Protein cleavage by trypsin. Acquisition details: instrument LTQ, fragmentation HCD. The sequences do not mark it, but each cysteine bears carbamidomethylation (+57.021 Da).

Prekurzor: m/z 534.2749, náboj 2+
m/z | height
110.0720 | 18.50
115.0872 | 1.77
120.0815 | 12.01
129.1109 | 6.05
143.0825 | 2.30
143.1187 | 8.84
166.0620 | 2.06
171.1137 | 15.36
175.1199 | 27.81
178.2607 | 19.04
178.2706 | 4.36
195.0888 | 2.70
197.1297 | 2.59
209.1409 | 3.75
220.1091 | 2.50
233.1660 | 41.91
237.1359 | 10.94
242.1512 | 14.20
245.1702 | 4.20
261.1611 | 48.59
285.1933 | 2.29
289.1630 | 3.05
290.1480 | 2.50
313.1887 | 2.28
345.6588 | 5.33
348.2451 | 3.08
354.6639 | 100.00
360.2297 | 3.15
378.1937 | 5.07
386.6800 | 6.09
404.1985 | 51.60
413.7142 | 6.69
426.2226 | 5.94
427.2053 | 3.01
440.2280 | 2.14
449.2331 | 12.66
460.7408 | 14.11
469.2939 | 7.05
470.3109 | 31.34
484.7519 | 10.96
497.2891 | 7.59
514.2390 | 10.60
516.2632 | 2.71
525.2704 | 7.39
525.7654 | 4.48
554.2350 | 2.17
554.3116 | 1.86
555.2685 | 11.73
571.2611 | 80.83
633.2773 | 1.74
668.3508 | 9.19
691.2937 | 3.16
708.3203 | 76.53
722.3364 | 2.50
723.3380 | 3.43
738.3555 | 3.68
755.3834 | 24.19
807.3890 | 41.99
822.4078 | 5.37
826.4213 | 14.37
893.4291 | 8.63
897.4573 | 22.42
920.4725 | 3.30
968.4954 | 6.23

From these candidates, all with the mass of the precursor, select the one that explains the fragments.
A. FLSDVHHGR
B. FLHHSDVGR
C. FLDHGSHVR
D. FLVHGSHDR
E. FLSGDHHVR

D, that is, FLVHGSHDR.

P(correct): 0.99
Fragment matches: immonium H 110.0720, immonium F 120.0815, y1+ 175.1199, int HG 195.0888, int VH-CO 209.1409, a2+ 233.1660, int VH 237.1359, b2+ 261.1611, y2+ 290.1480, y6-H2O++ 345.6588, y6++ 354.6639, b3+ 360.2297, y7++ 404.1985, y3+ 427.2053, y8++ 460.7408, a4+ 469.2939, b4+ 497.2891, y4+ 514.2390, p-H2O++ 525.2704, p-NH3++ 525.7654, y5-NH3+ 554.2350, b5+ 554.3116, y5+ 571.2611, y6-NH3+ 691.2937, y6+ 708.3203, y7+ 807.3890, b8+ 893.4291, y8+ 920.4725
Probable second peptide in the scan: VAAASIEHNR (2+), giving b2+ 171.1137, b3+ 242.1512, y2+ 289.1630, b4+ 313.1887, y3+ 426.2226, y4+ 555.2685, y5+ 668.3508, y6+ 755.3834, y7+ 826.4213, y8+ 897.4573, y9+ 968.4954